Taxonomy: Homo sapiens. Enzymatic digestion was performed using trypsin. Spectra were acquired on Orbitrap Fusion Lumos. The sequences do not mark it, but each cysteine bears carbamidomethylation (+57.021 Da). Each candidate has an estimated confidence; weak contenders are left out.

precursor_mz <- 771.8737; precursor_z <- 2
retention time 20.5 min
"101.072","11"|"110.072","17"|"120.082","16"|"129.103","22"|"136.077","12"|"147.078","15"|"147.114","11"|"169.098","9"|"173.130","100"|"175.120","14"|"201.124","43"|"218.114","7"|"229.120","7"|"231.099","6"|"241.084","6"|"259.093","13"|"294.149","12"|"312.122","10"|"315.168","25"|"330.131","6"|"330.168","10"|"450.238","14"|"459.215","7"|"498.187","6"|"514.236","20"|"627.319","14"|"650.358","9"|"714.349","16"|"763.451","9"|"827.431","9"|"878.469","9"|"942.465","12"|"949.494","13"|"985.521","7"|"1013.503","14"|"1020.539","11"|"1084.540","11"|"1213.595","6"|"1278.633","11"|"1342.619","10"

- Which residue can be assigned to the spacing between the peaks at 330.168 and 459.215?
  Spacing 129.047 -> glutamate (E), residue mass 129.043.

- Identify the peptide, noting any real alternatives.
  TVEEAADLSLGYM[Oxidation]K
Estimated probability: 0.99

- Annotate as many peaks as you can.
  173.130 (a2), 201.124 (b2), 129.103 (y1-H2O), 514.236 (y4), 714.349 (y6), 627.319 (y5), 450.238 (y4-CH4SO), 1013.503 (y9), 259.093 (int EE), 942.465 (y8), 136.077 (imm(Y)), 294.149 (y2), 147.114 (y1), 1278.633 (y12-CH4SO), 1020.539 (y10-CH4SO), 1084.540 (y10), 1342.619 (y12), 330.168 (b3), 312.122 (int EEA-H2O), 827.431 (y7), 650.358 (y6-CH4SO), 878.469 (y8-CH4SO), 459.215 (b4), 229.120 (int VE), 241.084 (int EE-H2O), 330.131 (int EEA), 1213.595 (y11), 231.099 (int EE-CO)

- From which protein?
  Isoaspartyl peptidase/L-asparaginase (ASRGL1, Q7L266), residues 243 to 256.